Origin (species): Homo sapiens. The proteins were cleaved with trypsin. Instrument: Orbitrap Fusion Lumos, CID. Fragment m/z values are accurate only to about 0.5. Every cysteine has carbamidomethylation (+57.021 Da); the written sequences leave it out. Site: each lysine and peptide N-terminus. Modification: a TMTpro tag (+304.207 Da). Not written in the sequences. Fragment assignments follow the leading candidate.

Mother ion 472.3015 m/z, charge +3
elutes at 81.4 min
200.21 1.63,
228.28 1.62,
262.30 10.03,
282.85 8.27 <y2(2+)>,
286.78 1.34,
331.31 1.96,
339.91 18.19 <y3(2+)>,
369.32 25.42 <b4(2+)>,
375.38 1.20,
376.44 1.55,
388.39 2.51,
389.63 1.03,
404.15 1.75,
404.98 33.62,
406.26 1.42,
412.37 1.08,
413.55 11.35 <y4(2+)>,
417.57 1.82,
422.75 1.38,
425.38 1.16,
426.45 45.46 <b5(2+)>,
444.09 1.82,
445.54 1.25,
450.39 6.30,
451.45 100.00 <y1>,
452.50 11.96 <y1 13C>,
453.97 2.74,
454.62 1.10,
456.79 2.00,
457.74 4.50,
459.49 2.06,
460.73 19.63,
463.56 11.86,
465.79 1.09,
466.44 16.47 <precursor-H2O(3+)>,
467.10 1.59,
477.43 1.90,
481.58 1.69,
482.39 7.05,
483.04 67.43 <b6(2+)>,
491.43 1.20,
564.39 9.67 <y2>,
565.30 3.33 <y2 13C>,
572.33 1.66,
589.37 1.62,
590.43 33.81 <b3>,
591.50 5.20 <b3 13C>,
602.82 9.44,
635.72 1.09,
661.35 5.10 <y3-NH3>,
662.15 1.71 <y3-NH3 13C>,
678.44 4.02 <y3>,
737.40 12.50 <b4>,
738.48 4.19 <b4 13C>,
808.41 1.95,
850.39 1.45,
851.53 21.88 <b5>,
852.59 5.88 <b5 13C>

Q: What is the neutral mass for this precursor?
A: A neutral mass of 1413.883 Da follows from (m/z − 1.00728) × 3.

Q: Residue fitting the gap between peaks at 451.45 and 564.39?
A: The gap is 112.94, which matches leucine or isoleucine (L/I), residue mass 113.08.

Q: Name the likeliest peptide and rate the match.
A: {"ATIFNLK": "98%"}

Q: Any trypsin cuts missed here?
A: None present.

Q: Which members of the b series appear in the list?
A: b3, b4, b5 and b6.

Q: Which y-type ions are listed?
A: y1, y2, y3 and y4.